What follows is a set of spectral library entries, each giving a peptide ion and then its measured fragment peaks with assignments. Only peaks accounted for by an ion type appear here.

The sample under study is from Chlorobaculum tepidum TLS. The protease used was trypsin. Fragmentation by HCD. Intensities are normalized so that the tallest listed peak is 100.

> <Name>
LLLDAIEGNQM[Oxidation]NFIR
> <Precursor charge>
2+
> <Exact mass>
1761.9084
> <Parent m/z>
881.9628
       质荷比   相对强度 [%]         归属
   199.180         91         a2
   227.175         92         b2
   288.203         20         y2
   300.155         93 internal LDA
   342.201         22 internal LLD
   413.240         49 internal LLDA
   498.330         20         a5
   526.321         19         b5
   549.314         25         y4
   931.472         80   y8-CH4SO
   938.453         19         y7
   995.476         48         y8
  1060.517        100   y9-CH4SO
  1124.514         60         y9
  1244.637         28  y11-CH4SO
Match confidence: 0.99